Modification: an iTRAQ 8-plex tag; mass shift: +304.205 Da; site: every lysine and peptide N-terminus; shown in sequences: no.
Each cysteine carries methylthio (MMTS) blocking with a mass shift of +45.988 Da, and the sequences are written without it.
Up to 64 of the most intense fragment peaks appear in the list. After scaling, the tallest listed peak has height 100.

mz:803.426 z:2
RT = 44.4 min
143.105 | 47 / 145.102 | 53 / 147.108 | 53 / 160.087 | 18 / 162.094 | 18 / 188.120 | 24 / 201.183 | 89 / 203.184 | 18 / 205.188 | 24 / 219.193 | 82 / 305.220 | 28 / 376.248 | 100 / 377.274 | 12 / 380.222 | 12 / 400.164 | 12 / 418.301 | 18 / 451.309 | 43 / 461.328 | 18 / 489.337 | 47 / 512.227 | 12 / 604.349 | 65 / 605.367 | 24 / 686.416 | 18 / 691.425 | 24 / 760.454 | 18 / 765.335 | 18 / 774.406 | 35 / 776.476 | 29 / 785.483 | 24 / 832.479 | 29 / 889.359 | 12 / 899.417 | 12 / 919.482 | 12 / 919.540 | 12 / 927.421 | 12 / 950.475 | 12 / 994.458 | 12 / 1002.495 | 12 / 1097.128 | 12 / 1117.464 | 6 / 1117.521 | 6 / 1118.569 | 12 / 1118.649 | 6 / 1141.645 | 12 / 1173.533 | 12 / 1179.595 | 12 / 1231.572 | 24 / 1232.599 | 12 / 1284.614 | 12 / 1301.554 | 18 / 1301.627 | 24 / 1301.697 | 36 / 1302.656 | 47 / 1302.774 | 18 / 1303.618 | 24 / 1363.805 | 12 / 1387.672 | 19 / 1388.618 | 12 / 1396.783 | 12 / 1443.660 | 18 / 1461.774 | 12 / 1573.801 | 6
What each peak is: 1002.495 [y6]; 1117.521 [y7 +D]; 376.248 [b1 +A]; 489.337 [b2 +L]; 832.479 [b5 +DLD]
Best match: ALDLDSSCK [0.95]
Monoisotopic mass: 1604.8363 Da
Matched intensity: 13%
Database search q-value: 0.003
Protein: Stress-induced-phosphoprotein 1 (STIP1, P31948)
Position in protein: 454-462
Residues the ladder does not order: L4-D5, S6-K9

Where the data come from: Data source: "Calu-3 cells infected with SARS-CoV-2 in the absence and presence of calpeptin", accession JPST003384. Sample: Homo sapiens. Cell lysate proteins digested and fractionated (apparently cation exchange, CEX fractions); 85 min LC gradient on a TripleTOF 5600. Recorded for this sample: strain: Calu-3; material: cells. Peptides were generated by digestion with trypsin. The mass spectrometer was TripleTOF 5600.